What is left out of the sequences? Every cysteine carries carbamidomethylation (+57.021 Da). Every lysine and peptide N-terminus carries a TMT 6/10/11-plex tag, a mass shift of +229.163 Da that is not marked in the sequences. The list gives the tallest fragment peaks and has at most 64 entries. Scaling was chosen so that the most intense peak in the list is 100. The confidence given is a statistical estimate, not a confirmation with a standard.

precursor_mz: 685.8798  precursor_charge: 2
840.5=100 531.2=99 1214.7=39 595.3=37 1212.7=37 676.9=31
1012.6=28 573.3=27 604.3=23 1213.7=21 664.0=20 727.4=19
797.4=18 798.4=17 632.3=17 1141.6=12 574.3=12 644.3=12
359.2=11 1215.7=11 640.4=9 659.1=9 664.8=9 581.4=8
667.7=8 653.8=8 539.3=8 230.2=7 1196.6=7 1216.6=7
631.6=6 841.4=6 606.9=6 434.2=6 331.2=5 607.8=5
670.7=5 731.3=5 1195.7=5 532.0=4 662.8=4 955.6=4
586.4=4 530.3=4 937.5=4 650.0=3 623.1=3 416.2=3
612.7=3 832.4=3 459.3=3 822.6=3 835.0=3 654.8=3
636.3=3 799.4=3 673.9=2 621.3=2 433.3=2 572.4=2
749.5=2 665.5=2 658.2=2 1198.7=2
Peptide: EGDLSTKY (very strong, 99%)
Mods: only the fixed ones
Molecular formula: C55[13C]8H101N11[15N]2O20
Monoisotopic mass: 1369.7495 Da
Error: -3.2 ppm
Matched intensity: 49%
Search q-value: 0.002
Species: Rattus norvegicus
Stretches of unproven order: none
Marked peaks: {"840.5": "y(5)", "531.2": "b(3)", "595.3": "b(7)++", "676.9": "p-H2O++", "1012.6": "y(7)", "727.4": "y(4)", "644.3": "b(4)", "359.2": "b(1)", "640.4": "y(3)", "539.3": "y(2)", "841.4": "y(5) isotope", "331.2": "a(1)", "731.3": "b(5)", "955.6": "y(6)", "937.5": "y(6)-H2O", "416.2": "b(2)", "832.4": "b(6)", "822.6": "y(5)-H2O"}

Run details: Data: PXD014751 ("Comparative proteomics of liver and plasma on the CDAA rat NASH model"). The sample derives from Rattus norvegicus. Sample conditions: strain: Han Wistar (RjHan:WI); time: 12 weeks on diet; diet: CDAA and CSAA animals mixed in one TMT plex. Enzyme used for proteolysis: trypsin. The peptide ions were fragmented by CID; the mass spectrometer was Orbitrap Fusion Lumos. MS2 resolution: low (0.5 m/z tolerance).